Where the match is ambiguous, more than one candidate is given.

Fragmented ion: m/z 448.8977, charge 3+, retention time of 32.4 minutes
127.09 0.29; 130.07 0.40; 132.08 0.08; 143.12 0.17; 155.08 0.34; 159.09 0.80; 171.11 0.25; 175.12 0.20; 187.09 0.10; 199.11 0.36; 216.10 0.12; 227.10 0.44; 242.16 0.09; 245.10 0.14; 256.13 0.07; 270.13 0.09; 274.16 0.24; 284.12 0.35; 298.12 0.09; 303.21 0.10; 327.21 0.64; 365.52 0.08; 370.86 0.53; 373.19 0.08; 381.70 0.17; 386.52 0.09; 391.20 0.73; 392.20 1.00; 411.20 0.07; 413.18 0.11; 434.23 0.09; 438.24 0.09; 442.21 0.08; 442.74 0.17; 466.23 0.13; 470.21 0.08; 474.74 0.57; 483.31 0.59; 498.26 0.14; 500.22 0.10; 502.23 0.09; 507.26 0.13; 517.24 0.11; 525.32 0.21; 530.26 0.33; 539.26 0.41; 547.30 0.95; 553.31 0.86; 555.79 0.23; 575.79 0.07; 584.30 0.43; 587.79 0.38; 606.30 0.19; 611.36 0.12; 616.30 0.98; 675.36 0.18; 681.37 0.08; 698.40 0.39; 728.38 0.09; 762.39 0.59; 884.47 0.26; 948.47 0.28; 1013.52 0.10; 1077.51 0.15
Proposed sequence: LGPEWSQPM[Oxidation]KR
Certainty: 99%
Other possibilities: none in contention
Modifications: oxidation on M9
Share of listed intensity explained: 62%
Bonds covered: 9 of 10
From protein: Renin (REN, P00797)
Protein's organism: Homo sapiens
Observed mass: 1343.671 Da
Assignments: a2+ (143.12) | W immonium (159.09) | b2+ (171.11) | y1+ (175.12) | y4-CH4SO++ (242.16) | y4++ (274.16) | int GPE (284.12) | y2+ (303.21) | y6-NH3++ (373.19) | y6++ (381.70) | y9+++ (392.20) | y10+++ (411.20) | int PEW (413.18) | y7-CH4SO++ (442.74) | y7-NH3++ (466.23) | int GPEW (470.21) | y7++ (474.74) | y4-CH4SO+ (483.31) | y8-CH4SO++ (507.26) | y8-H2O++ (530.26) | y8++ (539.26) | y4+ (547.30) | y9-CH4SO++ (555.79) | y10-CH4SO++ (584.30) | y9++ (587.79) | y5-CH4SO+ (611.36) | y10++ (616.30) | y5+ (675.36) | y6-CH4SO+ (698.40) | y6+ (762.39) | y7-CH4SO+ (884.47) | y7+ (948.47) | y8-CH4SO+ (1013.52) | y8+ (1077.51)

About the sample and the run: The sample material stems from Homo sapiens. Digestion protease: trypsin. Ions fragmented via HCD.